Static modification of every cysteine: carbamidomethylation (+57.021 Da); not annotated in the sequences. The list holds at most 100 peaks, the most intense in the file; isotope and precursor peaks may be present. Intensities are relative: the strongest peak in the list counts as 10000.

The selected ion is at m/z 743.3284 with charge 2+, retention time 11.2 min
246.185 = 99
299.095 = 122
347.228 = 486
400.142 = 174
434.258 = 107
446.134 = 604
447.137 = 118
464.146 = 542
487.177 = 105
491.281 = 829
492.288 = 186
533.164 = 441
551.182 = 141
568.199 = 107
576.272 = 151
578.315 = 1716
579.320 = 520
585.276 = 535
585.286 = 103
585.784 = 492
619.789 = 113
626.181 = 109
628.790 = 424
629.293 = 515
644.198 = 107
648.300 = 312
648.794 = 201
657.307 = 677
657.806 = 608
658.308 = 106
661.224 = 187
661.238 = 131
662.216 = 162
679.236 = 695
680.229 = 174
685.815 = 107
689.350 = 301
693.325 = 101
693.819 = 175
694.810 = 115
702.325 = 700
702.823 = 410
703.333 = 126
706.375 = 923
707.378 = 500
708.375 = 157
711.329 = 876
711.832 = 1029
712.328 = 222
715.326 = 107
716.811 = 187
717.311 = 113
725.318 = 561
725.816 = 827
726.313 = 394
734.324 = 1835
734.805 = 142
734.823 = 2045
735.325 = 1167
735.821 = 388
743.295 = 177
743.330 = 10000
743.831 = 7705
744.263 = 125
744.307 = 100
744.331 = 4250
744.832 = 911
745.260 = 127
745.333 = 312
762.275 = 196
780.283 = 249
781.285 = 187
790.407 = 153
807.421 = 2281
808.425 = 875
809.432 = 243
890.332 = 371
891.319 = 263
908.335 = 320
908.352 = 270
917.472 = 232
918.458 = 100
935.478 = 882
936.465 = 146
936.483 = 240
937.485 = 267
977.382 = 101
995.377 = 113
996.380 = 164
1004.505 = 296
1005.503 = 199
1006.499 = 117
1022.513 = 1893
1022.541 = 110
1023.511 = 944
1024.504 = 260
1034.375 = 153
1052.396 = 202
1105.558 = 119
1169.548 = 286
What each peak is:
y2 +VK 246.19
y3 +T 347.23
y4 +S 434.26
y5 +G 491.28
y6 +S 578.32
y7 +Q 706.38
y8 +T 807.42
y9 +Q 935.48
y10 +S 1022.51
y11 +M(ox) 1169.55
y11++ 585.28
y12++ +S 628.79
y13++ +G 657.31
b5 464.15
b6 +S 551.18
b7 +Q 679.24
b8 +T 780.28
b9 +Q 908.34
b10 +S 995.38
b11 +G 1052.40
y7-NH3 689.35
y8-NH3 790.41
y9-H2O 917.47
y9-NH3 918.46
y10-H2O 1004.51
y11-H2O++ 576.27
y12-H2O++ 619.79
y13-H2O++ 648.30
b4-H2O 299.10
b5-H2O 446.13
b6-CH4SO 487.18
b6-H2O 533.16
b7-H2O 661.22
b7-NH3 662.22
b8-H2O 762.28
b9-H2O 890.33
b9-NH3 891.32
b11-H2O 1034.38
prec-CH4SO++ 711.33
prec-H2O++ 734.32
prec-NH3++ 734.82
prec++ 743.33
b5-H2O isotope 447.14
y5 isotope 492.29
y6 isotope 579.32
y11++ isotope 585.78
y12++ isotope 629.29
y13++ isotope 657.81
y13++ 2nd isotope 658.31
y7 isotope 707.38
y7 2nd isotope 708.38
prec-CH4SO++ isotope 711.83
prec-CH4SO++ 2nd isotope 712.33
prec-NH3++ isotope 735.33
prec-NH3++ 2nd isotope 735.82
prec++ isotope 743.83
prec++ 2nd isotope 744.33
prec++ 3rd isotope 744.83
b8 isotope 781.29
y8 isotope 808.43
y8 2nd isotope 809.43
y9 isotope 936.48
y9 2nd isotope 937.49
y10-H2O isotope 1005.50
y10-H2O 2nd isotope 1006.50
y10 isotope 1023.51
Best candidate: GDGSM(ox)SQTQSGSTVK 99%
PTMs: oxidation on M5
Elemental formula: C56H96N18O27S
Calculated monoisotopic mass: 1484.6413 Da
Precursor error: +0.6 ppm
Explained intensity: 88%
Backbone bonds with an ion: 12 of 14
Protein: Protease 1 (P15636)
Observed mass: 1484.642 Da
Cleavage: one end was not made by the enzyme

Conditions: Sample: Candidatus Lokiarchaeum ossiferum. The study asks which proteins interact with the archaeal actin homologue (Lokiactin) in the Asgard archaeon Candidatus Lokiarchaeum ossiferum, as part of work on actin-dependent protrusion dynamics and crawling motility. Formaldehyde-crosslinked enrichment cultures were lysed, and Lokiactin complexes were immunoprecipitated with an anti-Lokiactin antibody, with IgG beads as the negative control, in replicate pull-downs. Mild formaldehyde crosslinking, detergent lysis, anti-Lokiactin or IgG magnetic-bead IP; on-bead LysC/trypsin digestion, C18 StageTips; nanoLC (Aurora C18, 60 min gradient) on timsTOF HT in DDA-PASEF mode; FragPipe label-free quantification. Experimental condition: material: formaldehyde-crosslinked cell lysate; treatment: IgG beads (control); extract: immunoprecipitation, on-bead digest. Proteins were subjected to digestion with trypsin. Which instrument? timsTOF HT.